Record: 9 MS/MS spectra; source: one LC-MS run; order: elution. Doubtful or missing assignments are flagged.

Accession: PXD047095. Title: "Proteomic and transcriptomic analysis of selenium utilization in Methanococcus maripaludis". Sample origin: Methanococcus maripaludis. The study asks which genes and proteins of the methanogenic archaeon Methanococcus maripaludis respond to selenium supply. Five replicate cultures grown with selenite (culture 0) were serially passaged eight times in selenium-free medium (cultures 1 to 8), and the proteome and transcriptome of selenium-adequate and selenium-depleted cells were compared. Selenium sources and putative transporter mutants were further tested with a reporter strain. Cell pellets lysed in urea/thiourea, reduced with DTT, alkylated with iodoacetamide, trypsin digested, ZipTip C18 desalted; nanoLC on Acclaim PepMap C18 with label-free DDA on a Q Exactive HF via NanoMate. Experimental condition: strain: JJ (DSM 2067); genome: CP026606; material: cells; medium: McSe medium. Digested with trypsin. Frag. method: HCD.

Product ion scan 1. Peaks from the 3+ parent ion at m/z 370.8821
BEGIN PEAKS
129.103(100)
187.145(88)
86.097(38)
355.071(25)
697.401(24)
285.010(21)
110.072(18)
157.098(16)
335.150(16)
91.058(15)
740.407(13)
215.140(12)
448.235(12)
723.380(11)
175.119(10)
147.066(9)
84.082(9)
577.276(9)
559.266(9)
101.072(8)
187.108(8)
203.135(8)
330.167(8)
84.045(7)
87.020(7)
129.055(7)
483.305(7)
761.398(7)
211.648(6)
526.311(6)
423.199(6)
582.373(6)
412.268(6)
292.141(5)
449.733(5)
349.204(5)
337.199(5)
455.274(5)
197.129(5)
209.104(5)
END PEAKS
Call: not identified

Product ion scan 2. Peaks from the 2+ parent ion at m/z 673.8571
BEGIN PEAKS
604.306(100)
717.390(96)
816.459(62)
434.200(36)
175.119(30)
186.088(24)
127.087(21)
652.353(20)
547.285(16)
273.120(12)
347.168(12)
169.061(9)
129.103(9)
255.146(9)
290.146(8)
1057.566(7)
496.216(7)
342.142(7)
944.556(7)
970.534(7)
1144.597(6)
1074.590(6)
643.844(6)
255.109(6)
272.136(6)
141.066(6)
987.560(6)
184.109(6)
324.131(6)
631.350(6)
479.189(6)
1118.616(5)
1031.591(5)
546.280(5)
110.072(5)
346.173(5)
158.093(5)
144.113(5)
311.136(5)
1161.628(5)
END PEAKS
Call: ANSSK[+43.0058]VLGLSGDR
Confidence: fairly confident
Not ruled out: n/a
Modifications: carbamylation on K5
Marked peaks:
604.306 y6
717.390 y7
816.459 y8
434.200 y4
175.119 y1
186.088 b2
547.285 y5
273.120 b3
347.168 y3
169.061 b2-NH3
290.146 y2
1057.566 b11
342.142 b4-H2O
970.534 y9-NH3
1144.597 y11-NH3
1074.590 y10
255.109 b3-H2O
272.136 y2-H2O
987.560 y9
346.173 internal-SSK[+43.0058]
158.093 a2
1161.628 y11

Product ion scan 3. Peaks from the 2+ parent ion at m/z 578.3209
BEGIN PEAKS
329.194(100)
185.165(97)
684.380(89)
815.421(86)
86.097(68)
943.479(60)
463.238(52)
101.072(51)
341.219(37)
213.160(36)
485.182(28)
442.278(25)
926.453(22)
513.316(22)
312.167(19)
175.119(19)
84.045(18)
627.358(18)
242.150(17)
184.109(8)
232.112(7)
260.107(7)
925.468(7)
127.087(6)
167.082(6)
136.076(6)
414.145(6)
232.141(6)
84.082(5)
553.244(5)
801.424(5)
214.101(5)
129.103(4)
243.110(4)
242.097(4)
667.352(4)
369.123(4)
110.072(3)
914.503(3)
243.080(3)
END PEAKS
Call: VIQMGNALPGR
Confidence: confident
Not ruled out: n/a
Modifications: none | Peptide ends: one end was not made by the enzyme
Marked peaks:
329.194 y3
185.165 a2
684.380 y7
815.421 y8
86.097 imm L/I
943.479 y9
101.072 imm Q
341.219 b3
213.160 b2
442.278 y4
926.453 y9-NH3
513.316 y5
312.167 y3-NH3
175.119 y1
84.045 imm Q-NH3
627.358 y6
242.150 internal-IQ
232.112 internal-QM-CO
260.107 internal-QM
232.141 y2
243.110 internal-GNA
667.352 y7-NH3

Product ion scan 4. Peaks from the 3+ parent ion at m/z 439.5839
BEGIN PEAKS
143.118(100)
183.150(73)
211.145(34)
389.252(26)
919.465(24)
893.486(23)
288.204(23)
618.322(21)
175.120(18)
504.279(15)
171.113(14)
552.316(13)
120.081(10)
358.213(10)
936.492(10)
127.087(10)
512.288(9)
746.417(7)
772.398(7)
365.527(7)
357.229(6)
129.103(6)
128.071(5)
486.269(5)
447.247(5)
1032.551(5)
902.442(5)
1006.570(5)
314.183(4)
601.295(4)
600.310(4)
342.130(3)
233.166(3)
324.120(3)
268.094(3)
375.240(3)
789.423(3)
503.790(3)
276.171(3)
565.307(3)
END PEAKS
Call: unknown

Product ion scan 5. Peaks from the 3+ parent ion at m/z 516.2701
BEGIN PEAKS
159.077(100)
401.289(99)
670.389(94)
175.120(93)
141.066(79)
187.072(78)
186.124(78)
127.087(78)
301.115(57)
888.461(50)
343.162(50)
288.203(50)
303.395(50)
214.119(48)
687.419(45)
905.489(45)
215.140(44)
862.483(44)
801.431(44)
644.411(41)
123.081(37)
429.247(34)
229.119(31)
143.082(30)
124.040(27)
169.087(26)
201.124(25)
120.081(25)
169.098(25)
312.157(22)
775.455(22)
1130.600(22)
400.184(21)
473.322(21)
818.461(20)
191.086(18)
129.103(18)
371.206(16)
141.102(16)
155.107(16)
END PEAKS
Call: GENVELSMK[+43.0058]DLIR
Confidence: tentative
Not ruled out: GENVEISMK[+43.0058]DLIR (tentative)
Marked peaks under the best match:
159.077 a2
401.289 y3
670.389 y5-NH3
175.120 y1
187.072 b2
186.124 internal-NV-CO
301.115 b3
888.461 y7-NH3
343.162 internal-ENV
288.203 y2
214.119 internal-NV
687.419 y5
905.489 y7
801.431 y6-NH3
229.119 internal-VE
201.124 internal-LS
1130.600 y9-NH3
400.184 b4
818.461 y6

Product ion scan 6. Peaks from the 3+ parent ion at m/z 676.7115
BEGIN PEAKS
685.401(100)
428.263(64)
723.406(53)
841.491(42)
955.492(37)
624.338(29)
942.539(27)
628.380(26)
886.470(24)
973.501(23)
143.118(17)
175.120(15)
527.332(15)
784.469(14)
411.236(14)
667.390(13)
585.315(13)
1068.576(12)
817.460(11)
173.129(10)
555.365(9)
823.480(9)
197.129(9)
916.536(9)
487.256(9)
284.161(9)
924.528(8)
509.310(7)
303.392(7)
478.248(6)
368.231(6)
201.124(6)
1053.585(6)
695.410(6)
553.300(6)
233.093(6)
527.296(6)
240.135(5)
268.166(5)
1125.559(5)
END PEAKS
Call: [+57.0215]-LPIQDVYSITGVGTVPVGR
Confidence: leaning
Not ruled out: n/a
Marked peaks:
685.401 y7
428.263 y4
723.406 b6
841.491 y9
955.492 b8-H2O
624.338 b5
942.539 y10
628.380 y6
886.470 b7
973.501 b8
143.118 a1
175.120 y1
527.332 y5
784.469 y8
411.236 y4-NH3
667.390 y7-H2O
1068.576 b9-H2O
173.129 internal-SI-CO
823.480 y9-H2O
197.129 internal-VP
924.528 y10-H2O
509.310 b4
201.124 internal-SI
695.410 a6
553.300 internal-PIQDV
268.166 b2

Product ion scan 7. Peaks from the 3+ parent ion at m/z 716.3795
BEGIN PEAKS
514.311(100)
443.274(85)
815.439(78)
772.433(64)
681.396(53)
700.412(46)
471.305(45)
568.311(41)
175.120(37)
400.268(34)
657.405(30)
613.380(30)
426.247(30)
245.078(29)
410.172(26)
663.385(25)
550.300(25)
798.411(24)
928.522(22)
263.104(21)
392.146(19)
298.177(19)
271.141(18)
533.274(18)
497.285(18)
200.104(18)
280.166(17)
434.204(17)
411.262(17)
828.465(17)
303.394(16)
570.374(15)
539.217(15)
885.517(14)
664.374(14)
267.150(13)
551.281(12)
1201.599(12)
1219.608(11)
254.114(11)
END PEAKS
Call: QAAPTVIFFDEIDSVAPK[+43.0058]R
Confidence: fairly confident
Not ruled out: n/a
Modifications: carbamylation on K18
Marked peaks:
514.311 y4
443.274 y3
815.439 y7
681.396 b7
700.412 y6
568.311 b6
175.120 y1
613.380 y5
426.247 y3-NH3
245.078 internal-DE
410.172 internal-FFD
663.385 b7-H2O
550.300 b6-H2O
798.411 y7-NH3
928.522 y8
263.104 internal-FD
392.146 internal-FDE
298.177 internal-PTV
271.141 b3
497.285 y4-NH3
200.104 b2
280.166 internal-PTV-H2O
411.262 internal-PTVI
828.465 b8
539.217 internal-FFDE
664.374 b7-NH3
551.281 b6-NH3
1201.599 b11-H2O
1219.608 b11
254.114 b3-NH3

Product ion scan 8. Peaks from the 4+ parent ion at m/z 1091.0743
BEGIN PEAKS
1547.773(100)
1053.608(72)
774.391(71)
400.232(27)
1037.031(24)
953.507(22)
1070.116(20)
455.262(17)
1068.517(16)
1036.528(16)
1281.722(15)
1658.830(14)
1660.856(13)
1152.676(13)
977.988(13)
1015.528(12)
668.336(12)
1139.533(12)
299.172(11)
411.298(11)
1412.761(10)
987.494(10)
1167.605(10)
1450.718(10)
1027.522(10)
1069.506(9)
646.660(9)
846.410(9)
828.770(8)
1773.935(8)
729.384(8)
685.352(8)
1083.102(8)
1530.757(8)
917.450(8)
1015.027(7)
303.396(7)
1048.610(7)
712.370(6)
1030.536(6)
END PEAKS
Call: RMSKIPLIC[+57.0215]IDPHETPTSVLAN[+0.9840]IILPPTIAGVEDTGTAYR
Confidence: tentative
Not ruled out: RMSKIPLIC[+57.0215]IDPHETPTSVLANIILPPTIAGVEDTGTAYR isolated at M+1 (doubtful)
Marked peaks under the best match:
1547.773 y15
774.391 y15++
1660.856 y16
668.336 y6
1139.533 y11
1450.718 y14
1773.935 y17
1530.757 y15-NH3
712.370 internal-PLIC[+57.0215]ID

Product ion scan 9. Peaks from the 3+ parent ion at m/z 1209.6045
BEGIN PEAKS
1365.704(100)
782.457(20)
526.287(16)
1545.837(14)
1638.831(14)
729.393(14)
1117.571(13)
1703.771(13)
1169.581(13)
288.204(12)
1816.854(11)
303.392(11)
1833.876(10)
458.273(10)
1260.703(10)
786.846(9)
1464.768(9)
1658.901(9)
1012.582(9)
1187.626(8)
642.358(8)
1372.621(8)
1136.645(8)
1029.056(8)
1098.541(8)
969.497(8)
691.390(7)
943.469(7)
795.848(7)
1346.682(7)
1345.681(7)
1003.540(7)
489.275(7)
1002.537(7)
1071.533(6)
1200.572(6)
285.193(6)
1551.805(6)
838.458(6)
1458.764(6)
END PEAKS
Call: RGQILDMEQEGDMSIIK[+14.0157]SSVPVAE[+14.0157]M[+15.9949]FGFAGAIR
Confidence: doubtful
Not ruled out: n/a
Marked peaks:
1703.771 b15
288.204 y2
1816.854 b16
786.846 b14-H2O++
1372.621 b12
691.390 y7
943.469 b8
795.848 b14++
1071.533 b9
1200.572 b10
838.458 y8